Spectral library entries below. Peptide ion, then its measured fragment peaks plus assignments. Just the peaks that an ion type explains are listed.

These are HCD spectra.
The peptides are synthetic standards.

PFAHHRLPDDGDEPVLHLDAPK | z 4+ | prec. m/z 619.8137
129.102 190 y1-H2O
315.202 259 y3
397.233 176 y7++
495.300 306 y9++
528.915 180 b14+++
558.783 179 y20++++
559.039 229 y20++++ isotope
559.818 178 y10++
593.793 191 b10++
615.312 680 precursor-H2O++++
615.559 756 precursor-NH3++++
615.805 502 precursor-NH3++++ isotope
645.316 219 b17+++
675.335 209 y18+++
679.814 427 b12++
680.378 354 y6
721.033 195 y19+++
721.355 999 b19+++
744.337 721 b13++
744.706 310 y20+++
745.034 652 b20+++
842.399 552 b15++
898.954 204 b16++
Certainty: confident, 99%

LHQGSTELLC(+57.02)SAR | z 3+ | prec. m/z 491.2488
247.113 77 y4++
251.149 28 b2
303.655 180 y5++
333.188 170 y3
360.197 81 y6++
368.174 54 b7-H2O++
377.180 100 b7++
415.710 41 y7-H2O++
424.714 30 y7++
433.722 138 b8++
493.219 999 y4
606.302 570 y5
624.309 45 b6
719.387 179 y6
735.342 76 b7-H2O
753.353 464 b7
848.429 59 y7
866.436 406 b8
979.522 57 b9
Certainty: confident, 99%

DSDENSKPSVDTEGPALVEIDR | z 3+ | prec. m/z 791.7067
175.118 83 y1
290.146 80 y2
300.083 84 b3-H2O
318.092 88 b3
403.230 130 y3
447.134 106 b4
456.761 999 y8++
485.271 456 y9++
532.272 472 y4
561.177 97 b5
629.268 196 b12-H2O++
629.760 109 b12-NH3++
631.340 916 y5
638.270 164 b12++
648.209 150 b6
693.786 161 b13-H2O++
722.295 139 b14-H2O++
731.301 157 b14++
744.425 445 y6
776.306 148 b7
785.706 260 precursor-H2O+++
799.409 162 y15++
806.342 101 b16-H2O++
815.344 124 b16++
815.466 128 y7
871.891 115 b17++
912.517 766 y8
963.993 133 y18++
969.536 832 y9
1059.456 136 b10
1098.582 158 y10
1174.483 143 b11
1404.576 188 b13
1461.596 243 b14
Certainty: confident, 99%

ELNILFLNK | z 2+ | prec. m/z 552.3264
129.102 31 y1-H2O
147.113 49 y1
200.139 33 LN-CO internal
215.139 215 a2
225.123 81 b2-H2O
228.134 36 LN internal
243.134 181 b2
244.130 25 y2-NH3
261.156 157 y2
339.166 309 b3-H2O
357.175 132 b3
374.240 230 y3
431.263 81 y7++
442.266 45 a4
452.250 415 b4-H2O
470.261 109 b4
487.805 23 y8++
504.285 28 y4-NH3
521.308 650 y4
543.321 93 precursor-H2O++
565.334 233 b5-H2O
583.346 47 b5
617.365 31 y5-NH3
634.392 999 y5
712.403 90 b6-H2O
730.414 27 b6
747.476 182 y6
825.486 21 b7-H2O
843.497 14 b7
861.520 432 y7
Certainty: confident, 99%

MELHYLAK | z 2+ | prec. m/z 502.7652
110.071 23 immonium H
129.103 144 y1-H2O
130.086 64 y1-NH3
147.113 266 y1
200.139 24 y2-H2O
218.150 189 y2
233.096 412 a2
261.091 999 b2
331.235 91 y3
372.724 496 y6++
374.174 165 b3
414.214 25 LHY internal
428.241 100 y7-H2O++
437.246 225 y7++
493.761 195 precursor-H2O++
494.297 237 y4
511.234 192 b4
631.357 519 y5
674.294 90 b5
744.441 998 y6
787.383 174 b6
858.418 319 b7
873.484 388 y7
Certainty: confident, 99%